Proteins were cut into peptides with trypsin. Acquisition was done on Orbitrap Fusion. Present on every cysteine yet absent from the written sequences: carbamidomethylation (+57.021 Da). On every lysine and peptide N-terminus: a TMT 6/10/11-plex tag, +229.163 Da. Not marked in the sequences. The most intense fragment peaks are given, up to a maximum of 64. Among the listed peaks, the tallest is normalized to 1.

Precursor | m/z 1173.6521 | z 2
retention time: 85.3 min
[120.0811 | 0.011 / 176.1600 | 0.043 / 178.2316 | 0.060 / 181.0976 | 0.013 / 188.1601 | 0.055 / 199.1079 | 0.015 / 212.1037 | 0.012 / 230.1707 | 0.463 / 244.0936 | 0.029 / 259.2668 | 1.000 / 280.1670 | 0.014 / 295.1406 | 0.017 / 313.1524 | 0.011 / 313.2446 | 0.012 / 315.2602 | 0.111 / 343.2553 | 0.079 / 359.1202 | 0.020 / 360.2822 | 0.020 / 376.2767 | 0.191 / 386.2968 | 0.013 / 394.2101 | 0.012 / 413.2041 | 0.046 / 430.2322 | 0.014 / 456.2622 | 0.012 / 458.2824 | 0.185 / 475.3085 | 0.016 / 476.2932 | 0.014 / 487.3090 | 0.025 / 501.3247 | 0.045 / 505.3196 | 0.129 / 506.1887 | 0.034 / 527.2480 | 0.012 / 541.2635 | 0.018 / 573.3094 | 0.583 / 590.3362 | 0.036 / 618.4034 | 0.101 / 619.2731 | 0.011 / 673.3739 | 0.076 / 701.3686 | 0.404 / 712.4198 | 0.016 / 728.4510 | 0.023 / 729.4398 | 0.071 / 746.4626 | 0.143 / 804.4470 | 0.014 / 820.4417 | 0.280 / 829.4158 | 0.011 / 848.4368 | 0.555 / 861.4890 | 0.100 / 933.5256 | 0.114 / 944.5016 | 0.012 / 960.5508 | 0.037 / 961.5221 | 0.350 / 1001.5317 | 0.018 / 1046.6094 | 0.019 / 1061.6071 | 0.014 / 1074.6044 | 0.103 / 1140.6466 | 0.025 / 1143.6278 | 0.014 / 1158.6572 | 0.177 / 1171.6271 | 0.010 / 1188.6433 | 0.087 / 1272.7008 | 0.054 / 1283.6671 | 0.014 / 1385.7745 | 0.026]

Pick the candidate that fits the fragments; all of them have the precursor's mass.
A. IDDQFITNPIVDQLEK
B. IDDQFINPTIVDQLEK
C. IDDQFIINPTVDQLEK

C, peptide IDDQFIINPTVDQLEK. Totals of matched b and y ions: 13 for A, 13 for B and 18 for C.

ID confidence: secure
Assignments:
120.08	imm. F
181.10	int. PT-H2O
199.11	int. PT
212.10	int. NP
230.17	tag ion
244.09	int. DQ
295.14	int. NPT-H2O
313.15	int. NPT
315.26	a1
343.26	b1
359.12	int. DDQ
376.28	y1
413.20	int. PTVD
458.28	b2
487.31	y2-H2O
505.32	y2
506.19	int. DDQF
541.26	int. PTVDQ
573.31	b3
618.40	y3
673.37	a4
701.37	b4
728.45	y4-H2O
729.44	y4-NH3
746.46	y4
820.44	a5
848.44	b5
861.49	y5
933.53	a6
944.50	b6-NH3
960.55	y6
961.52	b6
1046.61	a7
1061.61	y7
1074.60	b7
1140.65	y8-H2O
1158.66	y8
1171.63	b8-NH3
1188.64	b8
1272.70	y9
1385.77	y10